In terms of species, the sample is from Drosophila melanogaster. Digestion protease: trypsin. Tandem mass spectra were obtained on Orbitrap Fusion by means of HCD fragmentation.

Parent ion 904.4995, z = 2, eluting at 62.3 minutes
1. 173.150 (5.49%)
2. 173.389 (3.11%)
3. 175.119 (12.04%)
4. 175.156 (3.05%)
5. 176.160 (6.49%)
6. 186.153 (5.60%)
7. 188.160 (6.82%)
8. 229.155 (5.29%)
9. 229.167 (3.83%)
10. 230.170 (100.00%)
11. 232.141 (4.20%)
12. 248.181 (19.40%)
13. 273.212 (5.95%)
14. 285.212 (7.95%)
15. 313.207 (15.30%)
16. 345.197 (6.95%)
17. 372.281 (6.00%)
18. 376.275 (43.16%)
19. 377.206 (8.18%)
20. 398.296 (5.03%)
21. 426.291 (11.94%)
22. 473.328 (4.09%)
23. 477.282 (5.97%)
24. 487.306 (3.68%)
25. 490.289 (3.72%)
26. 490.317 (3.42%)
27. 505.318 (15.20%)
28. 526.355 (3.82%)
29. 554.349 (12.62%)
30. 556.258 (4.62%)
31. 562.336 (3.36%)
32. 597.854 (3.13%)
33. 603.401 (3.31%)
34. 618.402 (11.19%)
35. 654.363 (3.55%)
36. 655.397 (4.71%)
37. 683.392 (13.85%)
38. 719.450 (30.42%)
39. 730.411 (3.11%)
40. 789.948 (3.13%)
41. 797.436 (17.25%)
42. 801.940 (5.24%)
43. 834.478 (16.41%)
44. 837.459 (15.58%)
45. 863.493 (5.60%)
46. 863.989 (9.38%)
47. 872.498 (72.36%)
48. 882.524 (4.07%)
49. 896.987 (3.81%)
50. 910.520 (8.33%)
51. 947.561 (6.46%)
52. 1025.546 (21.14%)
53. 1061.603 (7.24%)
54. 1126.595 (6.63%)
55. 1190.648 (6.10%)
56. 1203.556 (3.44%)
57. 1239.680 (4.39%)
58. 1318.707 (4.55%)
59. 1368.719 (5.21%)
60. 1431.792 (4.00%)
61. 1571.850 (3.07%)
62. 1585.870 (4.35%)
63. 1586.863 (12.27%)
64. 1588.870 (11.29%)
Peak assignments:
376.28	y1
505.32	y2
618.40	y3
719.45	y4
834.48	y5
947.56	y6
1061.60	y7
1190.65	y8
1318.71	y9
1431.79	y10
377.21	b1
490.29	b2
487.31	y2-H2O
426.29	b2-CH4SO
554.35	b3-CH4SO
683.39	b4-CH4SO
797.44	b5-CH4SO
910.52	b6-CH4SO
1025.55	b7-CH4SO
1126.60	b8-CH4SO
1239.68	b9-CH4SO
1368.72	b10-CH4SO
872.50	precursor-CH4SO++
230.17	whole tag
Assignment: [TMT6plex]-M[Oxidation]LQENIDTLEK[TMT6plex] [secure, 99%]
Mods: a TMT 6/10/11-plex tag on the N-terminus, oxidation on M1 and a TMT 6/10/11-plex tag on K11
Calculated mass: 1806.9803 Da
Mass error: +2.3 ppm
Bond coverage: 10 of 10
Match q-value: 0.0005